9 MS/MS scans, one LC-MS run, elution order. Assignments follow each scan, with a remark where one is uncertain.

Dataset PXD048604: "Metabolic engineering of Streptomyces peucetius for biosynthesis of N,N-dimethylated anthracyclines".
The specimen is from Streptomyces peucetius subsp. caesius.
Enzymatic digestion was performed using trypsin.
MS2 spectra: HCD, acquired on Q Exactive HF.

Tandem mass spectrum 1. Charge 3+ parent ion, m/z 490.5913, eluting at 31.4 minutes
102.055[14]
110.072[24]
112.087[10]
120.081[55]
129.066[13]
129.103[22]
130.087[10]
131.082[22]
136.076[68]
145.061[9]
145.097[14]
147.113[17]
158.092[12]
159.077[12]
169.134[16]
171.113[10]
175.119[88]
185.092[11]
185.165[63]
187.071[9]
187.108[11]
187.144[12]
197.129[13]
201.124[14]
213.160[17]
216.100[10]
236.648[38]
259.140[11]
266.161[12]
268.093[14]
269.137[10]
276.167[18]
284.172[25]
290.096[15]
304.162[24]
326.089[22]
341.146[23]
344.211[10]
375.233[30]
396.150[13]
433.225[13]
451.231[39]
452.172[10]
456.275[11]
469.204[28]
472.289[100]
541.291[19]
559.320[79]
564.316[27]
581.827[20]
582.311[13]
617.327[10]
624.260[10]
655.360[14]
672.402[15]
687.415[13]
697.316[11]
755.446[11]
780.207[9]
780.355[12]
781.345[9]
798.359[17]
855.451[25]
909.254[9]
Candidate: VLGASGEGGTVAWHK isolated at M+1 (85%)
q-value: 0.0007
Matched peaks:
102.055[14] "imm E"
110.072[24] "imm H"
112.087[10] "n/a"
120.081[55] "n/a"
129.066[13] "n/a"
129.103[22] "y1-18"
130.087[10] "y1-17"
131.082[22] "n/a"
136.076[68] "n/a"
145.061[9] "n/a"
145.097[14] "n/a"
147.113[17] "y1"
158.092[12] "n/a"
159.077[12] "n/a"
169.134[16] "n/a"
171.113[10] "n/a"
175.119[88] "n/a"
185.092[11] "n/a"
185.165[63] "a2"
187.071[9] "n/a"
187.108[11] "n/a"
187.144[12] "n/a"
197.129[13] "n/a"
201.124[14] "n/a"
213.160[17] "b2"
216.100[10] "n/a"
236.648[38] "n/a"
259.140[11] "n/a"
266.161[12] "y2-18"
268.093[14] "n/a"
269.137[10] "n/a"
276.167[18] "n/a"
284.172[25] "y2"
290.096[15] "n/a"
304.162[24] "n/a"
326.089[22] "n/a"
341.146[23] "n/a"
344.211[10] "n/a"
375.233[30] "n/a"
396.150[13] "n/a"
433.225[13] "n/a"
451.231[39] "n/a"
452.172[10] "n/a"
456.275[11] "n/a"
469.204[28] "n/a"
472.289[100] "n/a"
541.291[19] "y4"
559.320[79] "n/a"
564.316[27] "n/a"
581.827[20] "n/a"
582.311[13] "n/a"
617.327[10] "n/a"
624.260[10] "n/a"
655.360[14] "n/a"
672.402[15] "n/a"
687.415[13] "n/a"
697.316[11] "n/a"
755.446[11] "n/a"
780.207[9] "n/a"
780.355[12] "n/a"
781.345[9] "n/a"
798.359[17] "n/a"
855.451[25] "y8"
909.254[9] "n/a"

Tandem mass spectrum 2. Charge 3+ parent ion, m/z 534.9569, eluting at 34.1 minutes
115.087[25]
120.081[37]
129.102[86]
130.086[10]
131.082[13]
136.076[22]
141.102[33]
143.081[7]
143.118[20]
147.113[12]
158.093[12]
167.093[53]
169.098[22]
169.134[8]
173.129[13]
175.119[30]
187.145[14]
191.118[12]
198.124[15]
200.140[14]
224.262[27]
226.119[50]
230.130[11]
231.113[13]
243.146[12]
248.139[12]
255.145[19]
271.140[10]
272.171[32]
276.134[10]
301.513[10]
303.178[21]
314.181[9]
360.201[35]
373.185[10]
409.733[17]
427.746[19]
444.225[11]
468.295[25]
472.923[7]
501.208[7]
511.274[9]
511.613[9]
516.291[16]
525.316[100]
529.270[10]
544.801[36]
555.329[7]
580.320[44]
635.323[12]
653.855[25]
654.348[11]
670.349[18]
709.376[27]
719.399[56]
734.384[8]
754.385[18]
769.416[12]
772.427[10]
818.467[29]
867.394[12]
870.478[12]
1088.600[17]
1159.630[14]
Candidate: APQFAGGGVVH[+57.0215]GPVPR (75%)
Matched peaks:
115.087[25] "n/a"
120.081[37] "imm F"
129.102[86] "n/a"
130.086[10] "n/a"
131.082[13] "n/a"
136.076[22] "n/a"
141.102[33] "a2"
143.081[7] "n/a"
143.118[20] "n/a"
147.113[12] "n/a"
158.093[12] "y1-17"
167.093[53] "n/a"
169.098[22] "b2"
169.134[8] "n/a"
173.129[13] "n/a"
175.119[30] "y1"
187.145[14] "n/a"
191.118[12] "n/a"
198.124[15] "int PQ-28"
200.140[14] "n/a"
224.262[27] "n/a"
226.119[50] "int PQ"
230.130[11] "n/a"
231.113[13] "n/a"
243.146[12] "n/a"
248.139[12] "int QF-28"
255.145[19] "y2-17"
271.140[10] "int GGGV"
272.171[32] "y2"
276.134[10] "int QF"
301.513[10] "n/a"
303.178[21] "n/a"
314.181[9] "n/a"
360.201[35] "y6(2+)"
373.185[10] "int PQF"
409.733[17] "y7(2+)"
427.746[19] "n/a"
444.225[11] "b4"
468.295[25] "y4"
472.923[7] "n/a"
501.208[7] "n/a"
511.274[9] "y15(3+)"
511.613[9] "y15(3+) 13C"
516.291[16] "y10(2+)"
525.316[100] "y5"
529.270[10] "n/a"
544.801[36] "y11(2+)"
555.329[7] "n/a"
580.320[44] "y12(2+)"
635.323[12] "n/a"
653.855[25] "y13(2+)"
654.348[11] "n/a"
670.349[18] "n/a"
709.376[27] "y14-17(2+)"
719.399[56] "y6"
734.384[8] "n/a"
754.385[18] "n/a"
769.416[12] "n/a"
772.427[10] "n/a"
818.467[29] "y7"
867.394[12] "n/a"
870.478[12] "n/a"
1088.600[17] "y11"
1159.630[14] "y12"

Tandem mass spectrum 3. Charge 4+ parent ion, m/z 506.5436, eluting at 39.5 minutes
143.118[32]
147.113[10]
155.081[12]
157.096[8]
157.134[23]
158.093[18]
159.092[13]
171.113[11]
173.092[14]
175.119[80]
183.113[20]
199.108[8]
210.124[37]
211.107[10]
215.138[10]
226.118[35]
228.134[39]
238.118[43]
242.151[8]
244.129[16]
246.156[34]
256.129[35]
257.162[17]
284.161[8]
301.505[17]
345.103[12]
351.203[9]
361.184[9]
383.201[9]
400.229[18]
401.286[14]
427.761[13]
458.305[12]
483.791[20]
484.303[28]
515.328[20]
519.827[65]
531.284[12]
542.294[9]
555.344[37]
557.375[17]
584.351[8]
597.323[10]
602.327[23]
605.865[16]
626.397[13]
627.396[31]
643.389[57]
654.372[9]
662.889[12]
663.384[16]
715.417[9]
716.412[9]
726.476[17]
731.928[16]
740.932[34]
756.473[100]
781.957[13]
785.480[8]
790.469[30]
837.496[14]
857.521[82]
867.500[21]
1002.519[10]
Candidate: AGADKVGVNTAAIARPELIR isolated at M+1 (99%)
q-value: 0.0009
Matched peaks:
143.118[32] "n/a"
147.113[10] "n/a"
155.081[12] "n/a"
157.096[8] "n/a"
157.134[23] "n/a"
158.093[18] "y1-17"
159.092[13] "n/a"
171.113[11] "n/a"
173.092[14] "n/a"
175.119[80] "y1"
183.113[20] "n/a"
199.108[8] "n/a"
210.124[37] "n/a"
211.107[10] "n/a"
215.138[10] "n/a"
226.118[35] "int TAA-18"
228.134[39] "n/a"
238.118[43] "n/a"
242.151[8] "n/a"
244.129[16] "int TAA"
246.156[34] "n/a"
256.129[35] "n/a"
257.162[17] "n/a"
284.161[8] "n/a"
301.505[17] "n/a"
345.103[12] "n/a"
351.203[9] "n/a"
361.184[9] "n/a"
383.201[9] "n/a"
400.229[18] "n/a"
401.286[14] "y3"
427.761[13] "y7(2+)"
458.305[12] "n/a"
483.791[20] "n/a"
484.303[28] "y8(2+)"
515.328[20] "n/a"
519.827[65] "y9(2+)"
531.284[12] "n/a"
542.294[9] "b6"
555.344[37] "y10(2+)"
557.375[17] "n/a"
584.351[8] "n/a"
597.323[10] "n/a"
602.327[23] "n/a"
605.865[16] "y11(2+)"
626.397[13] "n/a"
627.396[31] "n/a"
643.389[57] "n/a"
654.372[9] "y12-17(2+)"
662.889[12] "y12(2+)"
663.384[16] "n/a"
715.417[9] "n/a"
716.412[9] "n/a"
726.476[17] "n/a"
731.928[16] "y14-18(2+)"
740.932[34] "y14(2+)"
756.473[100] "n/a"
781.957[13] "y15-17(2+)"
785.480[8] "n/a"
790.469[30] "y15(2+)"
837.496[14] "y7-17"
857.521[82] "n/a"
867.500[21] "n/a"
1002.519[10] "n/a"

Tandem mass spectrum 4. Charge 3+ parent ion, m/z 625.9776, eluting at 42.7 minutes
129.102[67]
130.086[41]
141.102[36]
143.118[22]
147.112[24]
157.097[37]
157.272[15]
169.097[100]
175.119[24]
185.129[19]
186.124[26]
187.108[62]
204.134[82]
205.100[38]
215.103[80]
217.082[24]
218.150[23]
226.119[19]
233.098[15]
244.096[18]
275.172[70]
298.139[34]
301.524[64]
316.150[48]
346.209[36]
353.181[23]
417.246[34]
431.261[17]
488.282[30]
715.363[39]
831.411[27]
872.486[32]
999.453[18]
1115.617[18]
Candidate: no peptide assigned

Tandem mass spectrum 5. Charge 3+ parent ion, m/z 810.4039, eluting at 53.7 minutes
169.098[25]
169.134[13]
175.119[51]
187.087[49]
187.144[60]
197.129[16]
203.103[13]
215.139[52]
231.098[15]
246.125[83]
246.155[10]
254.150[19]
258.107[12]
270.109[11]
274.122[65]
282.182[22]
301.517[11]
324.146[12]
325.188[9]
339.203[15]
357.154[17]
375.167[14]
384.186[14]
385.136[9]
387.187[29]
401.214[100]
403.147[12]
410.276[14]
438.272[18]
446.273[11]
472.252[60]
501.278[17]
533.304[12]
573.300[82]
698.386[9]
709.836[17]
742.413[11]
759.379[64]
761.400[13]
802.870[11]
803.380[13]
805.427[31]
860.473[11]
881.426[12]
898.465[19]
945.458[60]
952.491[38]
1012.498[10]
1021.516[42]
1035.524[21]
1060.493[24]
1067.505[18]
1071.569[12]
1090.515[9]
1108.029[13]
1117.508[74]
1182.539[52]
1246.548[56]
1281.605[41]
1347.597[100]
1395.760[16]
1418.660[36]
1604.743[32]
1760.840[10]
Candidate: LTGDPALGVWHVDDFGSQSTVAR isolated at M+1 (99%)
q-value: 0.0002
Matched peaks:
169.098[25] "n/a"
169.134[13] "n/a"
175.119[51] "y1"
187.087[49] "n/a"
187.144[60] "a2"
197.129[16] "b2-18"
203.103[13] "n/a"
215.139[52] "b2"
231.098[15] "n/a"
246.125[83] "n/a"
246.155[10] "y2"
254.150[19] "b3-18"
258.107[12] "n/a"
270.109[11] "int GDP"
274.122[65] "n/a"
282.182[22] "int PAL"
301.517[11] "n/a"
324.146[12] "n/a"
325.188[9] "n/a"
339.203[15] "int PALG"
357.154[17] "n/a"
375.167[14] "n/a"
384.186[14] "n/a"
385.136[9] "n/a"
387.187[29] "b4"
401.214[100] "n/a"
403.147[12] "n/a"
410.276[14] "n/a"
438.272[18] "int PALGV"
446.273[11] "y4"
472.252[60] "n/a"
501.278[17] "n/a"
533.304[12] "y5"
573.300[82] "n/a"
698.386[9] "n/a"
709.836[17] "y13(2+)"
742.413[11] "n/a"
759.379[64] "n/a"
761.400[13] "n/a"
802.870[11] "y14(2+)"
803.380[13] "b15-18(2+)"
805.427[31] "y8"
860.473[11] "n/a"
881.426[12] "n/a"
898.465[19] "n/a"
945.458[60] "n/a"
952.491[38] "y9"
1012.498[10] "y19-18(2+)"
1021.516[42] "y19(2+)"
1035.524[21] "n/a"
1060.493[24] "n/a"
1067.505[18] "y10"
1071.569[12] "n/a"
1090.515[9] "n/a"
1108.029[13] "n/a"
1117.508[74] "n/a"
1182.539[52] "y11"
1246.548[56] "n/a"
1281.605[41] "y12"
1347.597[100] "n/a"
1395.760[16] "n/a"
1418.660[36] "y13"
1604.743[32] "y14"
1760.840[10] "y16"

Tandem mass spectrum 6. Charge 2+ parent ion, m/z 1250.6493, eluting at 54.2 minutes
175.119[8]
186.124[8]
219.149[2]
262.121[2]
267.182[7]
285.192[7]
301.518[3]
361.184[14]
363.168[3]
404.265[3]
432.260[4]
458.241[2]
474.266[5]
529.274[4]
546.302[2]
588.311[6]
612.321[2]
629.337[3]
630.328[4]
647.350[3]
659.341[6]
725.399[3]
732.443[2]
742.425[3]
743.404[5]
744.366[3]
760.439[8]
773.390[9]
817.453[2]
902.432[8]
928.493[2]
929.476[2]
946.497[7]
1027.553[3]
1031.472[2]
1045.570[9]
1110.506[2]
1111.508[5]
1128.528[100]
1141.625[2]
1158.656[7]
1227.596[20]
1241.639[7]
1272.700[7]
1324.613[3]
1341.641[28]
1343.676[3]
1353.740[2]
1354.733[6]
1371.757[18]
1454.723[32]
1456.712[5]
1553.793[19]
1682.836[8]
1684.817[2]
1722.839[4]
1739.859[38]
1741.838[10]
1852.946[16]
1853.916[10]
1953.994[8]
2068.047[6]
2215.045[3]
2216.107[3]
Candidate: GKVFNTLGEVLNVPEENANIGER isolated at M+1 (99%)
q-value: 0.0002
Matched peaks:
175.119[8] "y1"
186.124[8] "b2"
219.149[2] "n/a"
262.121[2] "int FN"
267.182[7] "b3-18"
285.192[7] "b3"
301.518[3] "n/a"
361.184[14] "y3"
363.168[3] "int FNT"
404.265[3] "a4"
432.260[4] "b4"
458.241[2] "n/a"
474.266[5] "y4"
529.274[4] "b5-17"
546.302[2] "b5"
588.311[6] "y5"
612.321[2] "n/a"
629.337[3] "b6-18"
630.328[4] "b6-17"
647.350[3] "b6"
659.341[6] "y6"
725.399[3] "n/a"
732.443[2] "a7"
742.425[3] "b7-18"
743.404[5] "b7-17"
744.366[3] "n/a"
760.439[8] "b7"
773.390[9] "y7"
817.453[2] "b8"
902.432[8] "y8"
928.493[2] "b9-18"
929.476[2] "b9-17"
946.497[7] "b9"
1027.553[3] "b10-18"
1031.472[2] "y9"
1045.570[9] "b10"
1110.506[2] "y10-18"
1111.508[5] "y10-17"
1128.528[100] "y10"
1141.625[2] "b11-17"
1158.656[7] "b11"
1227.596[20] "y11"
1241.639[7] "precursor-17(2+)"
1272.700[7] "b12"
1324.613[3] "y12-17"
1341.641[28] "y12"
1343.676[3] "n/a"
1353.740[2] "b13-18"
1354.733[6] "b13-17"
1371.757[18] "b13"
1454.723[32] "y13"
1456.712[5] "n/a"
1553.793[19] "y14"
1682.836[8] "y15"
1684.817[2] "n/a"
1722.839[4] "y16-17"
1739.859[38] "y16"
1741.838[10] "n/a"
1852.946[16] "y17"
1853.916[10] "n/a"
1953.994[8] "y18"
2068.047[6] "y19"
2215.045[3] "n/a"
2216.107[3] "n/a"

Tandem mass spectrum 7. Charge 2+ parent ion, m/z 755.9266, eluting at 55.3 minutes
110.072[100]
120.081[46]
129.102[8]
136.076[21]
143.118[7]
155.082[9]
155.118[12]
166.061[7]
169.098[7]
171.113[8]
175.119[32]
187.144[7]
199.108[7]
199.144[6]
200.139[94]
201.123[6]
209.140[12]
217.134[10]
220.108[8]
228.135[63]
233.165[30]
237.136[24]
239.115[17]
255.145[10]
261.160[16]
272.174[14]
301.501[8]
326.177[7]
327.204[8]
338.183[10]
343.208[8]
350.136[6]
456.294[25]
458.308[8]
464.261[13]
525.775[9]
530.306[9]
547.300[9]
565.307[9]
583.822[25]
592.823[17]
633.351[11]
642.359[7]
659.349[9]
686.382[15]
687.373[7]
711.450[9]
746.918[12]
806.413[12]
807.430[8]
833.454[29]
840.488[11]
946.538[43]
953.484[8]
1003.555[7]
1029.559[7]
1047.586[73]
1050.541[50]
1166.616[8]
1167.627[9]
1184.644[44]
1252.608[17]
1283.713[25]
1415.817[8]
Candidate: [+57.0215]-GIVHTLFTEIAPR (75%)
Matched peaks:
110.072[100] "imm H"
120.081[46] "imm F"
129.102[8] "n/a"
136.076[21] "n/a"
143.118[7] "n/a"
155.082[9] "n/a"
155.118[12] "n/a"
166.061[7] "n/a"
169.098[7] "int AP"
171.113[8] "n/a"
175.119[32] "y1"
187.144[7] "n/a"
199.108[7] "n/a"
199.144[6] "n/a"
200.139[94] "a2"
201.123[6] "n/a"
209.140[12] "int VH-28"
217.134[10] "n/a"
220.108[8] "n/a"
228.135[63] "b2"
233.165[30] "int LF-28"
237.136[24] "int VH"
239.115[17] "int HT"
255.145[10] "y2-17"
261.160[16] "int LF"
272.174[14] "y2"
301.501[8] "n/a"
326.177[7] "n/a"
327.204[8] "b3"
338.183[10] "int VHT"
343.208[8] "y3"
350.136[6] "n/a"
456.294[25] "y4"
458.308[8] "n/a"
464.261[13] "b4"
525.775[9] "n/a"
530.306[9] "n/a"
547.300[9] "b5-18"
565.307[9] "b5"
583.822[25] "y10-18(2+)"
592.823[17] "y10(2+)"
633.351[11] "y11-18(2+)"
642.359[7] "y11(2+)"
659.349[9] "n/a"
686.382[15] "y6"
687.373[7] "n/a"
711.450[9] "n/a"
746.918[12] "precursor-18(2+)"
806.413[12] "n/a"
807.430[8] "n/a"
833.454[29] "y7"
840.488[11] "n/a"
946.538[43] "y8"
953.484[8] "n/a"
1003.555[7] "n/a"
1029.559[7] "n/a"
1047.586[73] "y9"
1050.541[50] "n/a"
1166.616[8] "n/a"
1167.627[9] "y10-17"
1184.644[44] "y10"
1252.608[17] "n/a"
1283.713[25] "y11"
1415.817[8] "n/a"

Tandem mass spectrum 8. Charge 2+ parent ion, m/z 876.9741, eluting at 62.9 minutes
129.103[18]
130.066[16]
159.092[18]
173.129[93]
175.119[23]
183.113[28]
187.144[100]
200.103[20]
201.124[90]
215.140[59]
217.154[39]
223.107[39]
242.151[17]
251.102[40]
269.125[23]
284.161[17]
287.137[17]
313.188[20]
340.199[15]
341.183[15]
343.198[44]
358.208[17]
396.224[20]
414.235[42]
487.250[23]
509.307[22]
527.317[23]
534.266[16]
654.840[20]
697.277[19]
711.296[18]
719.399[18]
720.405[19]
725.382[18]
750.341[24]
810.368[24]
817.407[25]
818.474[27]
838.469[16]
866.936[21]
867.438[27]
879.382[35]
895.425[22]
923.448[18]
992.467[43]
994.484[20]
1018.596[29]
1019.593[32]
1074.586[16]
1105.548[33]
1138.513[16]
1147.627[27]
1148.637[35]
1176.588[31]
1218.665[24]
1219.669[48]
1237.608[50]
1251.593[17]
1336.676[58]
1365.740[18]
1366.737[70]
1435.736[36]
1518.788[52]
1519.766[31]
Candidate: GATGVFAESIVSSSLLGR isolated at M+2 (90%)
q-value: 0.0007
Matched peaks:
129.103[18] "n/a"
130.066[16] "n/a"
159.092[18] "n/a"
173.129[93] "n/a"
175.119[23] "y1"
183.113[28] "n/a"
187.144[100] "n/a"
200.103[20] "n/a"
201.124[90] "n/a"
215.140[59] "n/a"
217.154[39] "n/a"
223.107[39] "n/a"
242.151[17] "n/a"
251.102[40] "n/a"
269.125[23] "b4-18"
284.161[17] "n/a"
287.137[17] "b4"
313.188[20] "n/a"
340.199[15] "n/a"
341.183[15] "n/a"
343.198[44] "n/a"
358.208[17] "n/a"
396.224[20] "n/a"
414.235[42] "n/a"
487.250[23] "n/a"
509.307[22] "n/a"
527.317[23] "n/a"
534.266[16] "n/a"
654.840[20] "n/a"
697.277[19] "n/a"
711.296[18] "n/a"
719.399[18] "y7"
720.405[19] "y7 13C"
725.382[18] "n/a"
750.341[24] "n/a"
810.368[24] "n/a"
817.407[25] "n/a"
818.474[27] "y8"
838.469[16] "y17-18(2+)"
866.936[21] "n/a"
867.438[27] "n/a"
879.382[35] "n/a"
895.425[22] "n/a"
923.448[18] "n/a"
992.467[43] "n/a"
994.484[20] "n/a"
1018.596[29] "y10"
1019.593[32] "y10 13C"
1074.586[16] "n/a"
1105.548[33] "n/a"
1138.513[16] "n/a"
1147.627[27] "y11"
1148.637[35] "y11 13C"
1176.588[31] "n/a"
1218.665[24] "y12"
1219.669[48] "y12 13C"
1237.608[50] "n/a"
1251.593[17] "n/a"
1336.676[58] "n/a"
1365.740[18] "y13"
1366.737[70] "y13 13C"
1435.736[36] "n/a"
1518.788[52] "n/a"
1519.766[31] "n/a"

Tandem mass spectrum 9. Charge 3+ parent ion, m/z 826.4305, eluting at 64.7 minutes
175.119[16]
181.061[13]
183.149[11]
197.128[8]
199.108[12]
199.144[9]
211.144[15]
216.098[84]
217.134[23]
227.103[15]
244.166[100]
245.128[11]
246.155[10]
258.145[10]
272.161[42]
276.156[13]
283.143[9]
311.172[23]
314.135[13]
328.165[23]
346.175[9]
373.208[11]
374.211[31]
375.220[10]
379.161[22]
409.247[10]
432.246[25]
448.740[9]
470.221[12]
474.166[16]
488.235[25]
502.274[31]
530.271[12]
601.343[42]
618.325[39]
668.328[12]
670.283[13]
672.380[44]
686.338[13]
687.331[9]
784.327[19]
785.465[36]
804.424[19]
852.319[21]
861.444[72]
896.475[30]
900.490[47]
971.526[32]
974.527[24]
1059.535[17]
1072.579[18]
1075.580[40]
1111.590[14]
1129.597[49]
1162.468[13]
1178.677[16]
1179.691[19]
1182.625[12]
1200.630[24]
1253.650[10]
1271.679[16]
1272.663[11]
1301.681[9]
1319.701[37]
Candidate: [+57.0215]-TLTDPTPLYFAAGTADLAVQQAR (50%)
Matched peaks:
175.119[16] "y1"
181.061[13] "n/a"
183.149[11] "int PL-28"
197.128[8] "n/a"
199.108[12] "int PT"
199.144[9] "n/a"
211.144[15] "int PL"
216.098[84] "n/a"
217.134[23] "n/a"
227.103[15] "n/a"
244.166[100] "a2"
245.128[11] "n/a"
246.155[10] "y2"
258.145[10] "n/a"
272.161[42] "b2"
276.156[13] "n/a"
283.143[9] "n/a"
311.172[23] "n/a"
314.135[13] "int TDP"
328.165[23] "n/a"
346.175[9] "n/a"
373.208[11] "b3"
374.211[31] "y3"
375.220[10] "n/a"
379.161[22] "n/a"
409.247[10] "int PTPL"
432.246[25] "n/a"
448.740[9] "n/a"
470.221[12] "b4-18"
474.166[16] "n/a"
488.235[25] "b4"
502.274[31] "y4"
530.271[12] "n/a"
601.343[42] "y5"
618.325[39] "n/a"
668.328[12] "b6-18"
670.283[13] "n/a"
672.380[44] "y6"
686.338[13] "b6"
687.331[9] "n/a"
784.327[19] "n/a"
785.465[36] "y7"
804.424[19] "n/a"
852.319[21] "n/a"
861.444[72] "n/a"
896.475[30] "b8"
900.490[47] "y8"
971.526[32] "y9"
974.527[24] "n/a"
1059.535[17] "b9"
1072.579[18] "y10"
1075.580[40] "n/a"
1111.590[14] "y11-18"
1129.597[49] "y11"
1162.468[13] "n/a"
1178.677[16] "n/a"
1179.691[19] "n/a"
1182.625[12] "y12-18"
1200.630[24] "y12"
1253.650[10] "y13-18"
1271.679[16] "y13"
1272.663[11] "n/a"
1301.681[9] "n/a"
1319.701[37] "n/a"